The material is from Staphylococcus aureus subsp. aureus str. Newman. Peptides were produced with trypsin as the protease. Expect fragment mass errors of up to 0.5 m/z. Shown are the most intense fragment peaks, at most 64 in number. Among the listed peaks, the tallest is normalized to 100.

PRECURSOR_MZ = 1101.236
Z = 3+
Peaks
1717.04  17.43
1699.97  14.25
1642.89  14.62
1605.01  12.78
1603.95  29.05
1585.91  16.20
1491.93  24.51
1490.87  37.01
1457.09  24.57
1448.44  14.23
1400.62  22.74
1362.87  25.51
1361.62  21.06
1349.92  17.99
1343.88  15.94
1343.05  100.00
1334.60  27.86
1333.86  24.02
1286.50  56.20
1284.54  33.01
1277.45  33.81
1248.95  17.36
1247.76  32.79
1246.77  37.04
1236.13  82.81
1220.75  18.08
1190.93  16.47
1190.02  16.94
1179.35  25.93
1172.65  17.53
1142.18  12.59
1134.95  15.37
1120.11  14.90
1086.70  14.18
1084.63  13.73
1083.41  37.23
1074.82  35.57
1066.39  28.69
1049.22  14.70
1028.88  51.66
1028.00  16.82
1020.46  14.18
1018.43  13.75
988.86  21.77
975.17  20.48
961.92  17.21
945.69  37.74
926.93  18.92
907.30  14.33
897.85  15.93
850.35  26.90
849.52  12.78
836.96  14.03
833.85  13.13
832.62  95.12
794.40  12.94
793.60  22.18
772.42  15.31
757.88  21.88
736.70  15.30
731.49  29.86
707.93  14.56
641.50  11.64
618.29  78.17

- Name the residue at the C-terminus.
  R, that is, arginine.

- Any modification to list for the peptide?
  Nope.

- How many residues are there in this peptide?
  Length: 33 residues.

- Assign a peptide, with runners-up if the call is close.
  {"GIAVGHISPEAASGGPIALIEDGDEITIDLTNR": "99%"}

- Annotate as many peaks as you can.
  618.29 [y5], 731.49 [y6], 793.60 [b18²⁺], 832.62 [y7 or b9], 850.35 [b19²⁺], 897.85 [b20-H2O²⁺], 945.69 [y8], 1028.88 [b22²⁺], 1074.82 [y9], 1179.35 [b25²⁺], 1246.77 [y11], 1277.45 [b27-H2O²⁺], 1284.54 [y25²⁺], 1286.50 [b27²⁺], 1333.86 [b28-H2O²⁺], 1343.05 [b28²⁺], 1400.62 [b29²⁺], 1457.09 [b30²⁺], 1490.87 [y13], 1491.93 [y13 13C], 1585.91 [b18 or y14-H2O], 1603.95 [y14], 1605.01 [y14 13C], 1699.97 [y15-NH3], 1717.04 [y15]

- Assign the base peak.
  The peak at m/z 1343.05 is b28²⁺: the first 28 residues (GIAVGHISPEAASGGPIALIEDGDEITI), charge 2+.

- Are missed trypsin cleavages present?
  Missed cleavages: none.

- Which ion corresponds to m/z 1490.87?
  m/z 1490.87 is labelled y13, which refers to the last 13 residues (EDGDEITIDLTNR), charge 1+.